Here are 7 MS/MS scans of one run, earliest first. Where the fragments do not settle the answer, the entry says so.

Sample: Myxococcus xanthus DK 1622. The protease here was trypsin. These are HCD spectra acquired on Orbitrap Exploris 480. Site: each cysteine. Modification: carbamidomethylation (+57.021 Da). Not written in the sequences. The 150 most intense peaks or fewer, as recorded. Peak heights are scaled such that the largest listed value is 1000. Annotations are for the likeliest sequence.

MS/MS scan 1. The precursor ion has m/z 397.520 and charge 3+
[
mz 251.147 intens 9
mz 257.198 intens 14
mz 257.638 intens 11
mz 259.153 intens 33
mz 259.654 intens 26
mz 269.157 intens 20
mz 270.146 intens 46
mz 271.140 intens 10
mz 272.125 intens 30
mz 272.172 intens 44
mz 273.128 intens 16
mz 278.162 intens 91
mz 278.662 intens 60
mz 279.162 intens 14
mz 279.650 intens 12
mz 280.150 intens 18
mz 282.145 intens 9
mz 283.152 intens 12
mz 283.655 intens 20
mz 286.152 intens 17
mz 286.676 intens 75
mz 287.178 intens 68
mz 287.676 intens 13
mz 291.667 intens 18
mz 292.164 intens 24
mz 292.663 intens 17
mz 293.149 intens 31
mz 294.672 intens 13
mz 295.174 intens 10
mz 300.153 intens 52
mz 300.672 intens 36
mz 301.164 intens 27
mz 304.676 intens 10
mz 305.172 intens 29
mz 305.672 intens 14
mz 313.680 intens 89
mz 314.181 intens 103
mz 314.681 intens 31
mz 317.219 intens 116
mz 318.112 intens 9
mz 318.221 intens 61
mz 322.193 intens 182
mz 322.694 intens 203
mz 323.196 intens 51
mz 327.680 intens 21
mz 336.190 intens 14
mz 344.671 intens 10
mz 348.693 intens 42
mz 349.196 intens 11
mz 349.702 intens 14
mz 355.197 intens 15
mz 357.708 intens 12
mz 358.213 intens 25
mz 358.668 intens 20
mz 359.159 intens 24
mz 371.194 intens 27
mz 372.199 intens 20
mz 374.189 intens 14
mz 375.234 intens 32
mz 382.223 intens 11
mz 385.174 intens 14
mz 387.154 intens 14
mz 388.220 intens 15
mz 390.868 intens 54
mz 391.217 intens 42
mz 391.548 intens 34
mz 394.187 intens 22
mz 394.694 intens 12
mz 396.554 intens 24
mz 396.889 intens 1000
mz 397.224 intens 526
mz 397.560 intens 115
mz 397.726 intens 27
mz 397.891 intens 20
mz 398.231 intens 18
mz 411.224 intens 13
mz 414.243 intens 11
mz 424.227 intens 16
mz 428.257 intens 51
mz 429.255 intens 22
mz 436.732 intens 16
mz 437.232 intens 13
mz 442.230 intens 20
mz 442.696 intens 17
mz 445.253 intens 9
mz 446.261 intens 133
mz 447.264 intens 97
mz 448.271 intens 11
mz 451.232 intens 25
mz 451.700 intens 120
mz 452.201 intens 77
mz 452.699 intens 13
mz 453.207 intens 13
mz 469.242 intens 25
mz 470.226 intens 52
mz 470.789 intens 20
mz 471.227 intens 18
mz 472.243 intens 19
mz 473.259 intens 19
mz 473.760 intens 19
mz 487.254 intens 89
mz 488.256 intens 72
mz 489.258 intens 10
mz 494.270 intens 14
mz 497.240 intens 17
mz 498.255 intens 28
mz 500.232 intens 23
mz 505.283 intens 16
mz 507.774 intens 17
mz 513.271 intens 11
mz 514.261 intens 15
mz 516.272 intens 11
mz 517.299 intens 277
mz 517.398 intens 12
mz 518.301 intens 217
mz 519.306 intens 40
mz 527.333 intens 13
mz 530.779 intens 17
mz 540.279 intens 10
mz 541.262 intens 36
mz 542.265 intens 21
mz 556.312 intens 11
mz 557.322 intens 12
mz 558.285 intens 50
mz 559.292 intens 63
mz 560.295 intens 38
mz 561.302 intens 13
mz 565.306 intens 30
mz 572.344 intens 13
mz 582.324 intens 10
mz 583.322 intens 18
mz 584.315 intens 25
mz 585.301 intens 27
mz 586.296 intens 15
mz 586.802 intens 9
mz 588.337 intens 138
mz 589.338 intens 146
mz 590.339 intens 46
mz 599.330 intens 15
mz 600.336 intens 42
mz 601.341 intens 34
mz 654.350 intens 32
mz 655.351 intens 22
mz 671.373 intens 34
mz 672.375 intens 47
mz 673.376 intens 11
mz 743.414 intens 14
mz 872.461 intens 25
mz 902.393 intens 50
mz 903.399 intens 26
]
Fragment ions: no assignments
Ranking: unknown
Several fragments fit a peptide of similar m/z: KKDDLAAEVAK (3+), giving b2 257.198, y3 317.219, y4 446.261, b4 487.254, y5 517.299, y6 588.337, b5 600.336, b6 671.373

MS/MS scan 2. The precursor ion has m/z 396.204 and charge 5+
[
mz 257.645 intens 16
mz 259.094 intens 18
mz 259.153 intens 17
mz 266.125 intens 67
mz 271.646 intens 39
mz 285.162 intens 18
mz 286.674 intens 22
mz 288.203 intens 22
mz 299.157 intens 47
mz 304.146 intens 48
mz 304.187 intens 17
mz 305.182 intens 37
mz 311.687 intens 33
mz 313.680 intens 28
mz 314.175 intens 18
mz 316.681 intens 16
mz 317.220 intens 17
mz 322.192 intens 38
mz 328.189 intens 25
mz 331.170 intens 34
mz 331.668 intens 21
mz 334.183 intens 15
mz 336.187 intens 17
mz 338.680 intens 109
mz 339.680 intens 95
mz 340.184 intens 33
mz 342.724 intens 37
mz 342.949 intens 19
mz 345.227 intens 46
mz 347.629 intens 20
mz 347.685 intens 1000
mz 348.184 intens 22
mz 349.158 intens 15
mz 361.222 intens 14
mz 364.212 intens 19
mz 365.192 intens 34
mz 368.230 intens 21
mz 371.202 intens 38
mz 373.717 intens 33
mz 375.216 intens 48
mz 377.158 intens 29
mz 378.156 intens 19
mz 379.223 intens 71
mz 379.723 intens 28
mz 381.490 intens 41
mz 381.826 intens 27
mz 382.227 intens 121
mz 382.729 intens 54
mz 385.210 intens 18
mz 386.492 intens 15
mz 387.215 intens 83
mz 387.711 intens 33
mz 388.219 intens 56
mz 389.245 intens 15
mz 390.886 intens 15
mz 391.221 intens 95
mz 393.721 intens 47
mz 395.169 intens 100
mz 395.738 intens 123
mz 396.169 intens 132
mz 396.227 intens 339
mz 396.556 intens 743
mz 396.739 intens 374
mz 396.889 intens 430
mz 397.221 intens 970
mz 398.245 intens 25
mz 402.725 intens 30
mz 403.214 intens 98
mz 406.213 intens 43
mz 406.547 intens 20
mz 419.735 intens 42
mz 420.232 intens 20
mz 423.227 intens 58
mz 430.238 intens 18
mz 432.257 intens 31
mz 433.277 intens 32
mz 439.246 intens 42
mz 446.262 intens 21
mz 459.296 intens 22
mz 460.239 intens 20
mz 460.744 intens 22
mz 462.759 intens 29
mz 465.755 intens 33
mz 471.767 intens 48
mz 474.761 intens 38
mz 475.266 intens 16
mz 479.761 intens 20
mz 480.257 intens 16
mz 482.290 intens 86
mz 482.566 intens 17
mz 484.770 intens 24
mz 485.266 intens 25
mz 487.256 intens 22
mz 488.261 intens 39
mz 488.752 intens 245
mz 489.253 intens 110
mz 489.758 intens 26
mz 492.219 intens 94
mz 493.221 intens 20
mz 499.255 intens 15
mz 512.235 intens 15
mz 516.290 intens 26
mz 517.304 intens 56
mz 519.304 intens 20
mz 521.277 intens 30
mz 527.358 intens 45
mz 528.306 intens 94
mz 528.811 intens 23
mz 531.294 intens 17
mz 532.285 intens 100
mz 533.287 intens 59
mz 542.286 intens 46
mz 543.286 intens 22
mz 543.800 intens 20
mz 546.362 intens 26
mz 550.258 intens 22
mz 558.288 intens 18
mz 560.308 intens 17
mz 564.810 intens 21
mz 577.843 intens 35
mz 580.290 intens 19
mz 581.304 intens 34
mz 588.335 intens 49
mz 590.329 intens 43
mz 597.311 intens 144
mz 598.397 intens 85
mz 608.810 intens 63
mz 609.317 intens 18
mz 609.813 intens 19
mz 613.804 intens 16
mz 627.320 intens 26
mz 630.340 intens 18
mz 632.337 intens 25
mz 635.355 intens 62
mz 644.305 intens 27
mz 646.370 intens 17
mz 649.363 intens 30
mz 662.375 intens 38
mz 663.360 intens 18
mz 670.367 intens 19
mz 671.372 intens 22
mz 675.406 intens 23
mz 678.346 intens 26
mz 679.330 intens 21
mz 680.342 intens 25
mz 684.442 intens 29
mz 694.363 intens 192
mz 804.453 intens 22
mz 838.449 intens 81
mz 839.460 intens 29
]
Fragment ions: {"432.257": "y4", "285.162": "y5²⁺ +H", "670.367": "y6 +T", "371.202": "y7²⁺ +A", "838.449": "y8 +P", "419.735": "y8²⁺", "488.261": "y9²⁺ +H", "608.810": "y12²⁺ +GPS", "406.213": "y12³⁺", "304.146": "b2 +RM(ox)", "403.214": "b3 +V", "516.290": "b4 +I", "630.340": "b5 +N", "385.210": "b3-H2O", "375.216": "a3", "406.547": "y12³⁺+i", "609.317": "y12²⁺+i", "609.813": "y12²⁺+2i", "839.460": "y8+i"}
Ranking:
#1 RM(ox)VINMGPSHPATHGTVR	85%
Mods: oxidation on M2
Likely co-fragmented peptide: AHGEPLGDEEIKGTK (4+), giving b3 266.125, y3 305.182, b4 395.169, y4 433.277, b5 492.219, y5 546.362, y6 675.406, y7 804.453

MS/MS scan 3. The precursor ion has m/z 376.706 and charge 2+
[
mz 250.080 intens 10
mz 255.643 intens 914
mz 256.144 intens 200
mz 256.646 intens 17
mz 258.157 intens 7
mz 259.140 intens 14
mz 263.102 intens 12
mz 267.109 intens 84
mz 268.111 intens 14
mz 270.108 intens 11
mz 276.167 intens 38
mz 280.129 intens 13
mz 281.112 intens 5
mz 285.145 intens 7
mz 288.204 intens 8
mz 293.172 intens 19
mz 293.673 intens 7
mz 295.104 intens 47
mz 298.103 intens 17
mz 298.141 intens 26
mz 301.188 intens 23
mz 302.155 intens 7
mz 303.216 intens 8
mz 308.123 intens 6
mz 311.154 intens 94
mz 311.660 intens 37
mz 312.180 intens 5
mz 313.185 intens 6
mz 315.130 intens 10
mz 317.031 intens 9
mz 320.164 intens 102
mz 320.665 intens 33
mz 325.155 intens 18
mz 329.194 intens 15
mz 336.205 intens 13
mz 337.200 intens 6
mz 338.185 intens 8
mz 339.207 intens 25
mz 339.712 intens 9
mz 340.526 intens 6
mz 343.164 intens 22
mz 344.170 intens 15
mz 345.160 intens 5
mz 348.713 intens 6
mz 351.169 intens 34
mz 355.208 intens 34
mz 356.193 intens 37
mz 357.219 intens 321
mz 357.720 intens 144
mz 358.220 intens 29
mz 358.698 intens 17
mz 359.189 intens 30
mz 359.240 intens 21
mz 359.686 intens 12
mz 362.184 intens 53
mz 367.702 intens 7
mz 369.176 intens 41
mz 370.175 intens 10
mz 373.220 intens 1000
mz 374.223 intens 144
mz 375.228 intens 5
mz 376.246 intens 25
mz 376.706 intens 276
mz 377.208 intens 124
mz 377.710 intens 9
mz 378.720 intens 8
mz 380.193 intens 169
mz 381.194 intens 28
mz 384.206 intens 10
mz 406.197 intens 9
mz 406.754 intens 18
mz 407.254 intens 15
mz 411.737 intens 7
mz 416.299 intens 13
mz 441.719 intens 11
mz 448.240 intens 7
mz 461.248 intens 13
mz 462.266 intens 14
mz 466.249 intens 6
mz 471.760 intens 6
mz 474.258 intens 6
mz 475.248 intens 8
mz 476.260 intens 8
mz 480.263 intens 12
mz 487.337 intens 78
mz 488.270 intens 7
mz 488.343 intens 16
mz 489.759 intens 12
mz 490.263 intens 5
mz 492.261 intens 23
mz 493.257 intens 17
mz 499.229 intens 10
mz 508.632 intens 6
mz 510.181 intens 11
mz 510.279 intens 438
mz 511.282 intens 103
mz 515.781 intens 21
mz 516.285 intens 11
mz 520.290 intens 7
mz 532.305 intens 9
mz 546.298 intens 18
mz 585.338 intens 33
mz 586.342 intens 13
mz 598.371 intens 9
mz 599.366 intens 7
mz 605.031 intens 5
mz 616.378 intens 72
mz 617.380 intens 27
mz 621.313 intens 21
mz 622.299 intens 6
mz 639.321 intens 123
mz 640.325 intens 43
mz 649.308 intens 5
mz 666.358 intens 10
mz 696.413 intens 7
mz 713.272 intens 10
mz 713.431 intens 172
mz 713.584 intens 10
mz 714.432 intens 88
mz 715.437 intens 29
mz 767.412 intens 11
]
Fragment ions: no assignments
Ranking: unassigned
Several fragments fit a peptide of similar m/z: ANEVPEAIRK (3+), giving y2 303.216, b3 315.130, y3 416.299, y4 487.337, y5 616.378, y6 713.431

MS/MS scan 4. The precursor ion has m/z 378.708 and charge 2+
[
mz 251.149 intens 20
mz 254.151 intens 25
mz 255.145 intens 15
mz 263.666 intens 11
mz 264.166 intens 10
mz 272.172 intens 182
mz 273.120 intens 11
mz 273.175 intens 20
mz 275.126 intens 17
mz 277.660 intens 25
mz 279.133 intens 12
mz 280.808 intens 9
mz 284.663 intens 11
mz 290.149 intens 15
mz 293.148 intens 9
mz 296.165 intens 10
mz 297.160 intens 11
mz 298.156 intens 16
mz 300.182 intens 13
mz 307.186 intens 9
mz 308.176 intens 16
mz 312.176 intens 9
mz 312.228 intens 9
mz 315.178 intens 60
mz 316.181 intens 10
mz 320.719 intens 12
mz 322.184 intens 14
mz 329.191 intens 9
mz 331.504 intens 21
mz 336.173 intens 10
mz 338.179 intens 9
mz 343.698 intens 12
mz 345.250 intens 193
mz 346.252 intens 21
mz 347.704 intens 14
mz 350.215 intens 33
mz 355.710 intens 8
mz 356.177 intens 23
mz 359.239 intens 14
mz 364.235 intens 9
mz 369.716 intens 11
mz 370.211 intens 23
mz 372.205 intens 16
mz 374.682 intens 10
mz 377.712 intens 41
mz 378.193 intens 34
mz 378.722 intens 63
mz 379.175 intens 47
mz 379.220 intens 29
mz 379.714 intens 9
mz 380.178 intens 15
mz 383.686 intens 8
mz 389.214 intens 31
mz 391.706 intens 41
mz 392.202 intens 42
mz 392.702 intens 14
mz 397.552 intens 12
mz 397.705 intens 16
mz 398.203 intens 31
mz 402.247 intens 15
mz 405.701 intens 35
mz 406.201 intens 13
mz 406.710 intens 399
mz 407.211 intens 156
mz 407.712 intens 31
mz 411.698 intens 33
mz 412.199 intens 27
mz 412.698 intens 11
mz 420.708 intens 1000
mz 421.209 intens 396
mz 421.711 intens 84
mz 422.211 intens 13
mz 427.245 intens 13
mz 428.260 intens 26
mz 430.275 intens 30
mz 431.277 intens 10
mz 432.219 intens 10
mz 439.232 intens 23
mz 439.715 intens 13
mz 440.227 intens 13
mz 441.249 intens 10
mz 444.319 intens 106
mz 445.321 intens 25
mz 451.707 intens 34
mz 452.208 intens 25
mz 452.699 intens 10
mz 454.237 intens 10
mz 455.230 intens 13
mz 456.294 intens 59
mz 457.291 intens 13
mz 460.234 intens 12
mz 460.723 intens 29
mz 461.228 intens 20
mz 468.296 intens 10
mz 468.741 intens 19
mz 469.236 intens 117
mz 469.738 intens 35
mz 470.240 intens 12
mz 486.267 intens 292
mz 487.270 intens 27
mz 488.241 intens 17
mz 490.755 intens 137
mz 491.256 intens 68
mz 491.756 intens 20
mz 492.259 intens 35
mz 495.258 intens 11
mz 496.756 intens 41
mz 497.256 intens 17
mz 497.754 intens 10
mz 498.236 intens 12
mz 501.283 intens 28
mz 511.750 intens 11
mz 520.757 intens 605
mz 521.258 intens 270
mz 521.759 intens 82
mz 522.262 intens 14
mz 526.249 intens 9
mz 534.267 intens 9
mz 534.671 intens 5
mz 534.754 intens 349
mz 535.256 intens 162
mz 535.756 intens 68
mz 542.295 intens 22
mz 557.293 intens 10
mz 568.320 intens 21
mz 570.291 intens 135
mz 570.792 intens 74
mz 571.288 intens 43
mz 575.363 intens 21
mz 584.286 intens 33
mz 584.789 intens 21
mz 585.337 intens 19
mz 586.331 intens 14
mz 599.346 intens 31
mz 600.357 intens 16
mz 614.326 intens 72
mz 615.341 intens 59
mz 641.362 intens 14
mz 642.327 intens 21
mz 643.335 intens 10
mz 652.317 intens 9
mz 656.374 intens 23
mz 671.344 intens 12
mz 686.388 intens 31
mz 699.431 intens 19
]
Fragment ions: no assignments
Ranking: unassigned

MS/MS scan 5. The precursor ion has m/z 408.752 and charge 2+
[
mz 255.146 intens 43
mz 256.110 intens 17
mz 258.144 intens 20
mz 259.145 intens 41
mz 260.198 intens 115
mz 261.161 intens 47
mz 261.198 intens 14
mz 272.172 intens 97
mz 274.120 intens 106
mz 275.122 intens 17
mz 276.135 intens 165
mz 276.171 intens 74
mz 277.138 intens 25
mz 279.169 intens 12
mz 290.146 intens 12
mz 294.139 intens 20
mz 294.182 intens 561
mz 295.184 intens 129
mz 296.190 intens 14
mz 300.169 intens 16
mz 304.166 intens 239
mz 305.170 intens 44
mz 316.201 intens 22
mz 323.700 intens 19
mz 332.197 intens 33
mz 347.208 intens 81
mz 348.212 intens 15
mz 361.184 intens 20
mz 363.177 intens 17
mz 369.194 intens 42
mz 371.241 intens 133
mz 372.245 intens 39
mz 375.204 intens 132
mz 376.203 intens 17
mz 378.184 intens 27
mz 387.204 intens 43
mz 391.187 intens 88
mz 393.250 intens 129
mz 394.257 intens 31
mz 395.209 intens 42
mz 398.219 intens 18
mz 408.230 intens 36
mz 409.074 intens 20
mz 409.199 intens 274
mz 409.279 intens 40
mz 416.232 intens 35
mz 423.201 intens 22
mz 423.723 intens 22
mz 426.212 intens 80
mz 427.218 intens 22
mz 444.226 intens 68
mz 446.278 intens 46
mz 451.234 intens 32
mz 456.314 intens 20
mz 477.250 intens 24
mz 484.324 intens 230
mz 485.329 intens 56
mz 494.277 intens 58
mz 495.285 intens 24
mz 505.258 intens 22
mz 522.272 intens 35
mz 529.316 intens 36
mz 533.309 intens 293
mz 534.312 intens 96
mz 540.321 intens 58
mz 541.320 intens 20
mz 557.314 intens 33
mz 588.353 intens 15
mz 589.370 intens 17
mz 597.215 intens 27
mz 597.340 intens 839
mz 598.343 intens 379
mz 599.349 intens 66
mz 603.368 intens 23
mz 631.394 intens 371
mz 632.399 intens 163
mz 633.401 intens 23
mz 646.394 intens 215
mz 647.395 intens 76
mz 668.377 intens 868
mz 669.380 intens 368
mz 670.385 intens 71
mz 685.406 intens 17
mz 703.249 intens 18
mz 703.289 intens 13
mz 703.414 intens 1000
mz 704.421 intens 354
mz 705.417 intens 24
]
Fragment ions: {"260.198": "y2 +IK", "446.278": "y3 +W", "533.309": "y4 +S", "646.394": "y5 +I", "323.700": "y5²⁺", "703.414": "y6 +G", "557.314": "b5", "685.406": "y6-H2O", "529.316": "a5", "258.144": "internal-GIS", "369.194": "internal-ISW-H2O", "387.204": "internal-ISW", "444.226": "internal-GISW", "261.198": "y2+i", "534.312": "y4+i", "647.395": "y5+i", "704.421": "y6+i"}
Ranking:
#1 LGISWIK	80%
Likely co-fragmented peptide: FAGFVFK (2+), giving b3 276.135, y2 294.182, y3 393.250, b4 423.201, b5 522.272, y4 540.321, y5 597.340, y6 668.377

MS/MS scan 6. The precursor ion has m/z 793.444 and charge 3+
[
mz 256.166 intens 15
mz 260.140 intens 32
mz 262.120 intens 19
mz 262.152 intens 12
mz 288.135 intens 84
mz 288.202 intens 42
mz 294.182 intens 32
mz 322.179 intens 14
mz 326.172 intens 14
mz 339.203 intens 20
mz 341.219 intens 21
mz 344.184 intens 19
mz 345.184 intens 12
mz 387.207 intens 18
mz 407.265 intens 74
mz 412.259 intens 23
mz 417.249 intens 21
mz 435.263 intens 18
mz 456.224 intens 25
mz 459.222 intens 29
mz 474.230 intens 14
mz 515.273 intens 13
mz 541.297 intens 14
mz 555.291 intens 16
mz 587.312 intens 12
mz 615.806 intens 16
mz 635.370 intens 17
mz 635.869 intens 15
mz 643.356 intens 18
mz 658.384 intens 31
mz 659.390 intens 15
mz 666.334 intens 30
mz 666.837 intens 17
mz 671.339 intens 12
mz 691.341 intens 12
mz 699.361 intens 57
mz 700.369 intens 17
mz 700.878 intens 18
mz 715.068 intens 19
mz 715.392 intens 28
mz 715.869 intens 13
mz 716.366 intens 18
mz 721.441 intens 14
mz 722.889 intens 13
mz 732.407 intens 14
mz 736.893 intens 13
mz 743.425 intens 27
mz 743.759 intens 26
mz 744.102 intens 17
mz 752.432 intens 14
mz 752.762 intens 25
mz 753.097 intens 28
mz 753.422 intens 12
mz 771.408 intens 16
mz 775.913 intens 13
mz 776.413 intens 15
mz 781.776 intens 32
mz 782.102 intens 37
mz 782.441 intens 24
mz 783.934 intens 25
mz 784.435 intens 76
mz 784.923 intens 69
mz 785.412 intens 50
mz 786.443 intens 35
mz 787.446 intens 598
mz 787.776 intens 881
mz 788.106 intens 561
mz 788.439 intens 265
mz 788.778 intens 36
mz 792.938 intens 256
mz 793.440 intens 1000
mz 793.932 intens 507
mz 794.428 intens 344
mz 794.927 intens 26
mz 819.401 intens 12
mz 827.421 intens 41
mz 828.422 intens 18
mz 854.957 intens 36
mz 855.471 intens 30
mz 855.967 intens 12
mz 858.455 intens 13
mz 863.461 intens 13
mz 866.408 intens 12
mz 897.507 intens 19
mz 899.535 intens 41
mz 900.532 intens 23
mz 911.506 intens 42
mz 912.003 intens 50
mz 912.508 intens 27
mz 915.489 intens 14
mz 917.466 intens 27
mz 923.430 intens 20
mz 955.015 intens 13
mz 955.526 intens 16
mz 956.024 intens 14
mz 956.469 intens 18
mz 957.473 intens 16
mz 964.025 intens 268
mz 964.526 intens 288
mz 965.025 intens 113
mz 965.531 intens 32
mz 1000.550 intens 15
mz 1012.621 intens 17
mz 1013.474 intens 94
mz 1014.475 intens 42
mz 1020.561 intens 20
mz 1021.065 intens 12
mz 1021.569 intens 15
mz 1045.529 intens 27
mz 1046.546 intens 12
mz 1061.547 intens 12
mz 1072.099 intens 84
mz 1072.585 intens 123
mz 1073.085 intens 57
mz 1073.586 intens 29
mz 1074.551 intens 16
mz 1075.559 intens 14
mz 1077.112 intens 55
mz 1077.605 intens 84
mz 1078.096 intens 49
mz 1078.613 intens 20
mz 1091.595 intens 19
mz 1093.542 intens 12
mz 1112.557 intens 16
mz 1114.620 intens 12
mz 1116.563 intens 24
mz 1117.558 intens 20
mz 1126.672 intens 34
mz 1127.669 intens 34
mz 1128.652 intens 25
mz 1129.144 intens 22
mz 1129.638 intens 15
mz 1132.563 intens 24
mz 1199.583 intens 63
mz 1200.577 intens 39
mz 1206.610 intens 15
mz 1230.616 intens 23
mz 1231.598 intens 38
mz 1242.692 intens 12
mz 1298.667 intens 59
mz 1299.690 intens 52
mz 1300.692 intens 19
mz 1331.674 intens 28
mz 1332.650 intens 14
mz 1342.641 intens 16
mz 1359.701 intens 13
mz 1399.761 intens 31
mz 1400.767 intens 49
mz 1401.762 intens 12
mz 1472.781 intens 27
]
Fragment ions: {"1091.595": "y11", "1206.610": "y12 +D", "915.489": "y17²⁺", "964.025": "y18²⁺ +P", "1020.561": "y19²⁺ +I", "1077.112": "y20²⁺ +L", "339.203": "b3 +QPL", "1074.551": "y11-NH3", "715.392": "y14-H2O²⁺", "955.015": "y18-H2O²⁺", "955.526": "y18-NH3²⁺", "322.179": "b3-NH3", "435.263": "b4-NH3", "635.370": "b11-H2O²⁺", "1072.099": "b20-NH3²⁺", "1128.652": "b21-NH3²⁺", "787.446": "prec-H2O³⁺", "793.440": "prec³⁺", "721.441": "internal-PERPIK", "635.869": "b11-H2O²⁺+i", "787.776": "prec-H2O³⁺+i", "788.106": "prec-H2O³⁺+2i", "788.439": "prec-H2O³⁺+3i", "956.024": "y18-NH3²⁺+i", "964.526": "y18²⁺+i", "965.025": "y18²⁺+2i", "965.531": "y18²⁺+3i", "1021.065": "y19²⁺+i", "1021.569": "y19²⁺+2i", "1075.559": "y11-NH3+i", "1077.605": "y20²⁺+i", "1129.144": "b21-NH3²⁺+i", "1129.638": "b21-NH3²⁺+2i"}
Ranking:
#1 QPLIPERPIKDIFRGPGTSGLS	85%
Mods: none
Likely co-fragmented peptide: GKTGDNLLQQLELR (2+), giving y2 288.202, y3 417.249, b5 459.222, y5 658.384, y6 786.443, y7 899.535, y8 1012.621, y12 1399.761

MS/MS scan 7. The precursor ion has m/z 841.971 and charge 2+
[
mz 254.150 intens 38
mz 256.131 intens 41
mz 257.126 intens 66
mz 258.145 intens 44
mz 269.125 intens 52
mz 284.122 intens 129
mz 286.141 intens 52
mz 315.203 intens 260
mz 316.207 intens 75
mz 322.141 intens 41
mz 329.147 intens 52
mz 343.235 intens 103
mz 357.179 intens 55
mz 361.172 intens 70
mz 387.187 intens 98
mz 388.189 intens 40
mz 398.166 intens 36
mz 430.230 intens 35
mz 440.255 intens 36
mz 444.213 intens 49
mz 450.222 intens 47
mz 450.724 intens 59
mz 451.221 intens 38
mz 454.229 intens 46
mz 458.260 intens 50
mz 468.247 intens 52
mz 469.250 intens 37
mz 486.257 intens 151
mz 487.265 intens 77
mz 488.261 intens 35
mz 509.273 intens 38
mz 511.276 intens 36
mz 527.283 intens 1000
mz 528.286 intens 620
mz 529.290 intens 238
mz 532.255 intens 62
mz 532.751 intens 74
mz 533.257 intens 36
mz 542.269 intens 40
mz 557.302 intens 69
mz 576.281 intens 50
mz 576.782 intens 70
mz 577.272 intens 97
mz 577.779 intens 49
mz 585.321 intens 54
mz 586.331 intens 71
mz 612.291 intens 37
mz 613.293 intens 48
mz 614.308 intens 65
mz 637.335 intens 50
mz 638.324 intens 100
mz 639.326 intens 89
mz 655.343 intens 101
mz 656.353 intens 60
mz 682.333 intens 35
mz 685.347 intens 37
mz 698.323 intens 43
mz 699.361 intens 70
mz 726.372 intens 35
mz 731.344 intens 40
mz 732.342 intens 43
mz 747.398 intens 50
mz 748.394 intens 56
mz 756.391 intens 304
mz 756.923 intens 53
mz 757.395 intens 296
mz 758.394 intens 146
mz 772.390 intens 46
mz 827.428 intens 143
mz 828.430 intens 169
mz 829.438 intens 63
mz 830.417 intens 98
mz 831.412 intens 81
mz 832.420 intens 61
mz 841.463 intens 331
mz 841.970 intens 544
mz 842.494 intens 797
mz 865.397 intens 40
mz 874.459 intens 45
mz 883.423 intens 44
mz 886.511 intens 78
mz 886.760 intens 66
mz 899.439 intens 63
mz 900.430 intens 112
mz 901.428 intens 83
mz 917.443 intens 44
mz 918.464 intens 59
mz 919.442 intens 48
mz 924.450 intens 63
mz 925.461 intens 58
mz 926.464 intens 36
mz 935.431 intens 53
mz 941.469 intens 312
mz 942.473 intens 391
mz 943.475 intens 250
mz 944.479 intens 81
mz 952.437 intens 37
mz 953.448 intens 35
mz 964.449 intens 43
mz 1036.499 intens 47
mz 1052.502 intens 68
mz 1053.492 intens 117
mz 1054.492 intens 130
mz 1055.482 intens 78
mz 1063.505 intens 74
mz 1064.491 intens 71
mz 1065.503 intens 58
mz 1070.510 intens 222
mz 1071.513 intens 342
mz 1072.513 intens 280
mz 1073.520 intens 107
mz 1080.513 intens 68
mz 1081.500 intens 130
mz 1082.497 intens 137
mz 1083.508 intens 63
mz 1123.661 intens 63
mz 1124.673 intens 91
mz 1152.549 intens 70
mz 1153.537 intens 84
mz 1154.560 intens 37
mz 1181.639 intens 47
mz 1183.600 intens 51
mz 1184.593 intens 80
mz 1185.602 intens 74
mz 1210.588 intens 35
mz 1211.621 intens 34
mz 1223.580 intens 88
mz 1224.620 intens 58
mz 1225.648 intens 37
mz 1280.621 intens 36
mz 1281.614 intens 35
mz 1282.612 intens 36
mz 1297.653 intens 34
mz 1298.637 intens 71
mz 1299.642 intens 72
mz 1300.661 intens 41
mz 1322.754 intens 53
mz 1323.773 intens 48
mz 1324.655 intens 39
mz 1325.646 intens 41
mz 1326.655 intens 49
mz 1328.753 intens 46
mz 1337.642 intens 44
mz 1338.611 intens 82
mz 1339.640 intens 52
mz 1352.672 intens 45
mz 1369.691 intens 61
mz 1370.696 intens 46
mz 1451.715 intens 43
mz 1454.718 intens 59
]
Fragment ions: no assignments
Ranking: unknown
Several fragments fit a peptide of similar m/z: VTGLDVNMSYAANLENATQPDAPK (3+), giving b3 258.145, y3 315.203, y4 430.230, b5 486.257, y5 527.283, b6 585.321, y6 655.343, y7 756.391, y8 827.428, b9 917.443, y9 941.469, y10 1070.510, y11 1183.600